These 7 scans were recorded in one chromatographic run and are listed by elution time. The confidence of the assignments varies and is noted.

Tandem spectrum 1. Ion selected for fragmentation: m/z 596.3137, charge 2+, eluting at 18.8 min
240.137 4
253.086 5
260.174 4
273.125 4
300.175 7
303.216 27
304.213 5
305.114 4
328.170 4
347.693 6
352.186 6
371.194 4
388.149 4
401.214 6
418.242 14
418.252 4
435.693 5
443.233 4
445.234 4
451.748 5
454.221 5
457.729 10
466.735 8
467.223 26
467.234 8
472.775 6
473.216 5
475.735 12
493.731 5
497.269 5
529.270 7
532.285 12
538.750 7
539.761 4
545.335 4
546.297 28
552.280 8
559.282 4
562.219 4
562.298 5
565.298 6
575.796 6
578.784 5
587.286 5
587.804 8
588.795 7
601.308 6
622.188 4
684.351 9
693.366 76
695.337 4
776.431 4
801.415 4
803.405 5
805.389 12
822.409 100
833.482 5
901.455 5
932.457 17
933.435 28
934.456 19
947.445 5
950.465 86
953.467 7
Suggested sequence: AGIQEFQDKR [confident]
Monoisotopic mass: 1190.6044 Da
Mass error: +7.1 ppm
Backbone bonds with an ion: 7 of 9
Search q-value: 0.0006
From protein: Synaptojanin-1 (SYNJ1, O43426)
Location: 569-578
Taxon: Homo sapiens
Matched peaks: 822.409 is y6, 950.465 is y7, 693.366 is y5, 933.435 is y7-NH3, 546.297 is y4, 303.216 is y2, 467.223 is y7-NH3++, 932.457 is y7-H2O, 418.242 is y3, 805.389 is y6-NH3, 532.285 is y8++, 475.735 is y7++, 467.234 is y7-H2O++ isotope, 587.804 is parent-NH3++, 552.280 is y9-NH3++, 466.735 is y7-H2O++, 529.270 is y4-NH3, 401.214 is y3-NH3, 371.194 is internal IQE

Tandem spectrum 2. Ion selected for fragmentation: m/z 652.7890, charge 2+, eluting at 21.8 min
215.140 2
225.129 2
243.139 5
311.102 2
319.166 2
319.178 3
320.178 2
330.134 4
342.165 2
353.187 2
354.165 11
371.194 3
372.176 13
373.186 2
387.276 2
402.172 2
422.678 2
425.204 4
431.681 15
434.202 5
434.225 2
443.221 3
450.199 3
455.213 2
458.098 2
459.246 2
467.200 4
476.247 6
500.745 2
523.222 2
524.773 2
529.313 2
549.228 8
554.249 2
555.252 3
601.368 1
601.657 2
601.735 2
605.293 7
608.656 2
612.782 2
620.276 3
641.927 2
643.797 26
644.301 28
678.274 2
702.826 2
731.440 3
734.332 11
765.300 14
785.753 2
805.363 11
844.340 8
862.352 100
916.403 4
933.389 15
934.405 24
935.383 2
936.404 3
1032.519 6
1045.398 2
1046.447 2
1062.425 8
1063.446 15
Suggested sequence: ELEAPSEDN[+0.9840]SGR [confident]
Monoisotopic mass: 1303.5528 Da
Mass error: +8.2 ppm
Backbone bonds with an ion: 8 of 11
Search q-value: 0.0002
From protein: Brevican core protein (BCAN, Q96GW7)
Location: 606-617
Taxon: Homo sapiens
Matched peaks: 862.352 is y8, 431.681 is y8++, 933.389 is y9, 765.300 is y7, 372.176 is b3, 354.165 is b3-H2O, 1062.425 is y10, 549.228 is y5, 844.340 is y8-H2O, 243.139 is b2, 434.202 is y4, 467.200 is y9++, 425.204 is b4-H2O, 319.178 is y3, 443.221 is b4, 215.140 is a2, 422.678 is y8-H2O++, 1045.398 is y10-NH3, 678.274 is y6

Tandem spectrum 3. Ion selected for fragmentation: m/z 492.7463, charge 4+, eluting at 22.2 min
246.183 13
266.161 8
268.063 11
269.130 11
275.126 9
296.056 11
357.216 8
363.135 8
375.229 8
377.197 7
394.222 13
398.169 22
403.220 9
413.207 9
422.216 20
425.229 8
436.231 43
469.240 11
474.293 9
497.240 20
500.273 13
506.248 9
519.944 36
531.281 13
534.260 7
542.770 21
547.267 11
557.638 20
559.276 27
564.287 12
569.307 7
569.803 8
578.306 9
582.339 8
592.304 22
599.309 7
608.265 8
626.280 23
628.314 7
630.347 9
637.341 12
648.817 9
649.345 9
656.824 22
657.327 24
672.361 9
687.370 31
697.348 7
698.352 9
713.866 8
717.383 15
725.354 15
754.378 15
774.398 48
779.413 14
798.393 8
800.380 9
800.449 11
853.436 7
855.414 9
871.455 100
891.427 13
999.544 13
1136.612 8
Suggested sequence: KELQ[+0.9840]GDGPPSSPTNDPTVK [tentative] or KELQGDGPPSSPTNDPTVK as its M+1 isotope [doubtful]
Either deamidation, or the instrument picked a heavier isotope.
Matched peaks for the leading candidate: 871.455 is y8, 774.398 is y7, 436.231 is y8++, 626.280 is internal PTNDPT, 246.183 is y2, 500.273 is b4, 413.207 is internal DPTV, 853.436 is y8-H2O

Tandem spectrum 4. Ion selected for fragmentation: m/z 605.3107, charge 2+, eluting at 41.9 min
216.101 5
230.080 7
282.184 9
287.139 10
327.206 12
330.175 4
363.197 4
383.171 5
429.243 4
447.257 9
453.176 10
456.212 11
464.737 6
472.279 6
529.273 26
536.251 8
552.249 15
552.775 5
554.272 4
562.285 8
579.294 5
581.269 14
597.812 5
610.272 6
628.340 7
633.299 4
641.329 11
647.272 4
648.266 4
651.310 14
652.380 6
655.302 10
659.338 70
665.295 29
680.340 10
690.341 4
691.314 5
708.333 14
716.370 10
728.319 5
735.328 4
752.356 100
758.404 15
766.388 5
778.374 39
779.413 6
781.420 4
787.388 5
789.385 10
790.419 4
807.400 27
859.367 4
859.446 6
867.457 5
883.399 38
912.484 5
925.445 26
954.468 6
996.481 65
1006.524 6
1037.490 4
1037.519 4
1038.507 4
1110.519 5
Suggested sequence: VNIMPYESTR [fairly confident]
Monoisotopic mass: 1208.5860 Da
Mass error: +17.3 ppm
Backbone bonds with an ion: 6 of 9
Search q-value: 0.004
Matched peaks: 752.356 is y6, 996.481 is y8, 883.399 is y7, 327.206 is b3, 655.302 is y5, 1110.519 is y9, 735.328 is y6-NH3, 363.197 is y3

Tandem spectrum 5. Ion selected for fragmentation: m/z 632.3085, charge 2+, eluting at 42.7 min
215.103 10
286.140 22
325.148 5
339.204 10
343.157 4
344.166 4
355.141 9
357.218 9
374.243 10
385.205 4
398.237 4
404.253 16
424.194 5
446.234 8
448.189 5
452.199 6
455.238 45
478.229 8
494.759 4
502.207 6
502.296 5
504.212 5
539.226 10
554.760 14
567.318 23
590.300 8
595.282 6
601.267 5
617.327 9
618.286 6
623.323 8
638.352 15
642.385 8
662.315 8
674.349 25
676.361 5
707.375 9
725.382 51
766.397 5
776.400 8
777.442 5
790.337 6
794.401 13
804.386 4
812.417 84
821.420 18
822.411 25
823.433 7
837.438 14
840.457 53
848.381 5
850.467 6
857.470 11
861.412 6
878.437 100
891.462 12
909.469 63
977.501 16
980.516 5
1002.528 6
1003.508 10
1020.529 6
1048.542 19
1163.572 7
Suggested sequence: [-18.0106]-EGWPSSAYGVTK [leaning]
Matched peaks: 812.417 is y8, 909.469 is y9, 725.382 is y7, 455.238 is y9++, 567.318 is y5, 404.253 is y4, 638.352 is y6, 794.401 is y8-H2O, 891.462 is y9-H2O, 539.226 is b5, 707.375 is y7-H2O, 355.141 is b3, 446.234 is y9-H2O++, 452.199 is b4

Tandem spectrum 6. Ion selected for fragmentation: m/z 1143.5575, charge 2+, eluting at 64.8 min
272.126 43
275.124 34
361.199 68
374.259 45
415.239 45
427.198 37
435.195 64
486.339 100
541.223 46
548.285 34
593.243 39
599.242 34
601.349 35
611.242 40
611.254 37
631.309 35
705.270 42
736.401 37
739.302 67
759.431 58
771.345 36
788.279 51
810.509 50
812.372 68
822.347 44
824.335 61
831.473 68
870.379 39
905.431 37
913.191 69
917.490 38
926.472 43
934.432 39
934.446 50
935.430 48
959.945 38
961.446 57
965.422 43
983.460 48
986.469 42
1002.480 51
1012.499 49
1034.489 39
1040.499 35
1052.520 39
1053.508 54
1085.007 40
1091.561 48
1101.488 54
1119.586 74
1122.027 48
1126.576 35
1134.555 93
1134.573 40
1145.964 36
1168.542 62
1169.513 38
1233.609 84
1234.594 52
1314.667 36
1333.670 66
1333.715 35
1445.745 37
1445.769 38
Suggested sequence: YTC[+71.0371]TAQTIVDN[+0.9840]SSASADLVVR [doubtful]
Matched peaks: 486.339 is y4, 1134.555 is parent-H2O++, 1119.586 is y11, 739.302 is b6, 1333.670 is y13, 759.431 is y7, 1053.508 is y20-NH3++, 1234.594 is y12, 1002.480 is y19-H2O++, 935.430 is b8-H2O, 822.347 is b7-H2O, 593.243 is b5-H2O, 1034.489 is b9-H2O, 1052.520 is b9, 917.490 is y9, 611.254 is b5

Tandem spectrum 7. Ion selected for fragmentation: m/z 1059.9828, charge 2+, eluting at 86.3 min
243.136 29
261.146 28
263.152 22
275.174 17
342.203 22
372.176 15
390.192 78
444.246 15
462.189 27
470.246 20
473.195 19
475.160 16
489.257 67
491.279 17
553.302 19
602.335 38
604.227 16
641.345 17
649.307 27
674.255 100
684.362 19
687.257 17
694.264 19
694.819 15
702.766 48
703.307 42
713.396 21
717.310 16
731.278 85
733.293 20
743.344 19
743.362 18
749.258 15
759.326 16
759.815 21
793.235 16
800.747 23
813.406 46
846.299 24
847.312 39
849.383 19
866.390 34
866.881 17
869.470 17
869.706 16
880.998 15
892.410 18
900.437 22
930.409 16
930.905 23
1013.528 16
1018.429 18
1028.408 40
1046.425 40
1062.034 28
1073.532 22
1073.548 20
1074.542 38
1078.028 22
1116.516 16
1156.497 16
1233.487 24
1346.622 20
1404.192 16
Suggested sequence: SVHC[+47.9847]QAGDTVGEGDLLVELE [fairly confident]
Monoisotopic mass: 2117.9423 Da
Mass error: +4.1 ppm
Backbone bonds with an ion: 10 of 19
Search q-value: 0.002
From protein: Propionyl-CoA carboxylase alpha chain, mitochondrial (PCCA, P05165)
Location: 709-728
Taxon: Homo sapiens
Matched peaks: 674.255 is b6, 731.278 is b7, 390.192 is y3, 489.257 is y4, 702.766 is b14++, 1046.425 is b10, 1028.408 is b10-H2O, 602.335 is y5, 243.136 is y2-H2O, 261.146 is y2, 846.299 is b8, 342.203 is internal DLL, 1073.532 is y10, 694.264 is b14-NH3++, 1018.429 is a10, 869.470 is y8-H2O, 475.160 is b4, 759.326 is b15++, 372.176 is y3-H2O

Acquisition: Sample from Homo sapiens. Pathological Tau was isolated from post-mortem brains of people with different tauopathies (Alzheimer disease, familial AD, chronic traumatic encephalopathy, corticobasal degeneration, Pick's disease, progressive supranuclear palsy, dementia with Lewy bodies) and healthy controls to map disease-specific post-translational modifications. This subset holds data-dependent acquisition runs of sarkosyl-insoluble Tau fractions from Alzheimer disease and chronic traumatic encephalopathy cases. The sample: material: cerebral cortex; clinical group: Alzheimer disease; extract: sarkosyl-insoluble fraction. Protease: trypsin. Measured on timsTOF Pro.